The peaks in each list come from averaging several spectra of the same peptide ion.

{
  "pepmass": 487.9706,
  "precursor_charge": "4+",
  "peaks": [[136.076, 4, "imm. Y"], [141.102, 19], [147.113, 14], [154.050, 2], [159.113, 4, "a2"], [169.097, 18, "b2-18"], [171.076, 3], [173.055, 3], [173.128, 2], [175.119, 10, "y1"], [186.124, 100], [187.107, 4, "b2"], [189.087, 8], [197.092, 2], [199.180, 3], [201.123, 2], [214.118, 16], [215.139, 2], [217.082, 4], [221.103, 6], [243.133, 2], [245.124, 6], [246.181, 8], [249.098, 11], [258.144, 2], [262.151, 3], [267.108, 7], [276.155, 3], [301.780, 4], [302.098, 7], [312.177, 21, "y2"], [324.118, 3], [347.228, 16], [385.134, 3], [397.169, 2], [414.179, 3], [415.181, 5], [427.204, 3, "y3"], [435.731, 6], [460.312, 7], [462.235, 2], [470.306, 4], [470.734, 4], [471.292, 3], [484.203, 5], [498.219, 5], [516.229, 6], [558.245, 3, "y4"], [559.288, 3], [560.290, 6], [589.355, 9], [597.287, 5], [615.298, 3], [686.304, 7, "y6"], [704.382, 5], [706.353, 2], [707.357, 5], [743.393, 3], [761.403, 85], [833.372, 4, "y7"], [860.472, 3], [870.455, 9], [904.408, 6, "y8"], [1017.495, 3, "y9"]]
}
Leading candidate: VSENSDYHLAFGAMDHR, probability 99%
Modifications: none
From protein: AsmA family protein YicH (yicH, P31433)
Species: Escherichia coli
Order not shown by the fragments: V1-S2, E3-H8, G12-A13

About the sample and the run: Sample organism: Escherichia coli. Fragmentation type: HCD.